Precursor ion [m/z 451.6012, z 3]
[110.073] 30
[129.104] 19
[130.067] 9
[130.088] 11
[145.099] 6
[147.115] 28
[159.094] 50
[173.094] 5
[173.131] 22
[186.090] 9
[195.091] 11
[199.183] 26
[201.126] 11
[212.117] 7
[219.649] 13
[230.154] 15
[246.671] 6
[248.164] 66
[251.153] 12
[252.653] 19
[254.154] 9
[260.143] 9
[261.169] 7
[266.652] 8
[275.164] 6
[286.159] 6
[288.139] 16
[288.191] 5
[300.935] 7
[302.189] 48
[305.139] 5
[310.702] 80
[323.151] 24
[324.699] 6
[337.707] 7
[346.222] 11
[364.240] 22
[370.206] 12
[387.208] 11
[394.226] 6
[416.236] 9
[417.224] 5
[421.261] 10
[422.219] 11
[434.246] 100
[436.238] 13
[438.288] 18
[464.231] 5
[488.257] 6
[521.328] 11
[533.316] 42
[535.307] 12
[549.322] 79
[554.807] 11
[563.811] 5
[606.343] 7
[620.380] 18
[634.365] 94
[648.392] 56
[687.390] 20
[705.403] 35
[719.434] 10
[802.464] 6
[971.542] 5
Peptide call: LIHGQVATVWTK (secure, 99%)
Modifications: none; Chemical formula: C63H101N17O16; Matched intensity: 76%; Cleavages seen: 10 of 11; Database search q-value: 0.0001; Taxon: Brochothrix thermosphacta; Order not fixed by the main ion series: none
Fragment assignments: 434.246: y(3), 634.365: y(5), 549.322: b(5), 248.164: y(2), 648.392: b(6), 159.094: imm(W), 533.316: y(4), 705.403: y(6), 110.073: imm(H), 147.115: y(1), 199.183: a(2), 323.151: HGQ internal, 364.240: b(3), 173.131: TV-CO internal, 687.390: y(6)-H2O, 129.104: y(1)-H2O, 288.139: WT internal, 230.154: y(2)-H2O, 436.238: IHGQ internal, 251.153: IH internal, 554.807: y(10)-H2O++, 195.091: HG internal, 422.219: HGQV internal, 201.126: TV internal, 521.328: a(5), 130.088: y(1)-NH3, 387.208: TVW internal, 719.434: b(7), 421.261: b(4), 186.090: GQ internal, 416.236: y(3)-H2O, 260.143: WT-CO internal, 266.652: b(5)-NH3++, 324.699: b(6)++, 802.464: b(8)-H2O, 394.226: y(7)-NH3++, 145.099: AT-CO internal, 488.257: TVWT internal, 286.159: VW internal, 275.164: b(5)++, 563.811: y(10)++, 417.224: y(3)-NH3, 173.094: AT internal, 971.542: y(9)-H2O

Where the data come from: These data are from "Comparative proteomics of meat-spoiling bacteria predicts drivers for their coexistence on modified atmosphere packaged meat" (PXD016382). Sample details: material: bacterial cells; medium: meat simulation medium; time: exponential growth phase. Protease: trypsin. Mass spectrometer: Q Exactive HF-X. Fragmentation method: HCD.